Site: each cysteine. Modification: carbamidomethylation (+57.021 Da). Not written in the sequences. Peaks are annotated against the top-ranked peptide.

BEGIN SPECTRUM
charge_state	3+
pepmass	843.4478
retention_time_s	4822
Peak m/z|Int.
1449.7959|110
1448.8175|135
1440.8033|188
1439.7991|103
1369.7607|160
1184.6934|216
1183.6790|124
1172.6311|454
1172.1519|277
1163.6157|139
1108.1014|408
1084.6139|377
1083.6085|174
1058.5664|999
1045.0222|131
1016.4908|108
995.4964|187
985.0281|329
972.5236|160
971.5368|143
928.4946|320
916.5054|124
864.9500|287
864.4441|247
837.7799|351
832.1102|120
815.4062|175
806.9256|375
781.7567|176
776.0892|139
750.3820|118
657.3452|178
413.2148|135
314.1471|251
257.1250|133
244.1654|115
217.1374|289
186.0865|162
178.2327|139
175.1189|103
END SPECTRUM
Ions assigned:
175.1189,y1 +R
657.3452,y11++
750.3820,y12++ +W
806.9256,y13++ +I
864.4441,y14++ +D
928.4946,y15++ +K
985.0281,y16++ +L
1058.5664,y17++ +F
1108.1014,y18++ +V
781.7567,y19+++ +Q
186.0865,b2 +GQ
314.1471,b3 +Q
413.2148,b4 +V
1163.6157,y19-NH3++
837.7799,parent-NH3+++
257.1250,internal QQ
864.9500,y14++ M+1
Suggested sequence: GQQVFLKDIWPTRDEIQAVER
Conf.: confident
Elemental formula: C113H178N32O34 | Theoretical neutral mass: 2527.3183 Da | Error: +1.3 ppm | Matched intensity: 53% | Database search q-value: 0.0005 | Residues whose order the peaks leave open: G1-Q2, P11-E20

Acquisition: The sample was digested using trypsin. MS2 spectra: HCD, acquired on Orbitrap Fusion Lumos.